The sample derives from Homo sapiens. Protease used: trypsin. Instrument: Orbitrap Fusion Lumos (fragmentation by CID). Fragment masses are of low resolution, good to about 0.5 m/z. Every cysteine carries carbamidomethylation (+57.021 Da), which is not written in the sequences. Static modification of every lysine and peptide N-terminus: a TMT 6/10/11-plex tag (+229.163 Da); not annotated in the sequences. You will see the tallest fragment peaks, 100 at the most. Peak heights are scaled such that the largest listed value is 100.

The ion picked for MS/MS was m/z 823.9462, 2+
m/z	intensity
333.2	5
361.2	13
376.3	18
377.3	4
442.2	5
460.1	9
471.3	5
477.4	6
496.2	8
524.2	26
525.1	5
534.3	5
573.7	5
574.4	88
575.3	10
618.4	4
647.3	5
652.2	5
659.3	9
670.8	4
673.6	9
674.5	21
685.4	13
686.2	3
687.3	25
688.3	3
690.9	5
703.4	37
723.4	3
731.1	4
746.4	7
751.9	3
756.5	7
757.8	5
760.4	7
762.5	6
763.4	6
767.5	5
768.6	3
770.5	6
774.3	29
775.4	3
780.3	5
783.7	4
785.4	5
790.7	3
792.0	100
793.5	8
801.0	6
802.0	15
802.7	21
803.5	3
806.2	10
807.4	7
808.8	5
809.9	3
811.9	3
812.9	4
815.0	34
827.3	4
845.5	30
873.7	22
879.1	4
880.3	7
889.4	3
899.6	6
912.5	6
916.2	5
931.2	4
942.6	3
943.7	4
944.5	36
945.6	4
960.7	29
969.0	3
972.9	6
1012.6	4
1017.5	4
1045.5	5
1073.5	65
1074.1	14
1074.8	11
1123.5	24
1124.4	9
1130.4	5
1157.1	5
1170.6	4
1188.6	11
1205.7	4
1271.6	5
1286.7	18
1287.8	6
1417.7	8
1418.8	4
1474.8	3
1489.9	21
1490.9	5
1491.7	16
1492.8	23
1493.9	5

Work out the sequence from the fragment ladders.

Neutral mass 1645.878 Da (precursor m/z 823.9462, 2+).

y series, read from the C-terminus, beginning at water plus a proton (19.018):
y1 376.3: +357.3 = K(+229.16)
y2 477.4: +101.1 = T
y3 574.4: +97.0 = P
y4 703.4: +129.0 = E
y5 802.7: +99.3 = V
y6 873.7: +71.0 = A
y7 960.7: +87.0 = S
y8 1123.5: +162.8 = Y
y9 1286.7: +163.2 = Y
From the last y ion to the whole peptide (MH+): 360.2 = M with the terminal +229.16

b ladder (N-terminus first), start = proton (1.007):
b1 361.2: +360.2 = M with the terminal +229.16
b2 524.2: +163.0 = Y
b3 687.3: +163.1 = Y
b4 774.3: +87.0 = S
b5 845.5: +71.2 = A
b6 944.5: +99.0 = V
b7 1073.5: +129.0 = E
b8 1170.6: +97.1 = P
b9 1271.6: +101.0 = T
MH+ - H2O - last b ion: 357.3 = K(+229.16)

Spectrum assigned to MYYSAVEPTK (calc. 1645.879 Da).

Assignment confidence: 99%
Interpreted peaks: 333.2 a1+, 361.2 b1+, 376.3 y1+, 377.3 y1+ isotope, 477.4 y2+, 496.2 a2+, 524.2 b2+, 525.1 b2+ isotope, 574.4 y3+, 575.3 y3+ isotope, 659.3 a3+, 685.4 y4-H2O+, 686.2 y4-H2O+ isotope, 687.3 b3+, 688.3 b3+ isotope, 703.4 y4+, 746.4 a4+, 756.5 b4-H2O+, 774.3 b4+, 775.4 b4+ isotope, 785.4 y5-NH3+, 802.7 y5+, 815.0 precursor-H2O++, 845.5 b5+, 873.7 y6+, 942.6 y7-H2O+, 944.5 b6+, 945.6 b6+ isotope, 960.7 y7+, 1073.5 b7+, 1123.5 y8+, 1124.4 y8+ isotope, 1170.6 b8+, 1271.6 b9+, 1286.7 y9+, 1287.8 y9+ isotope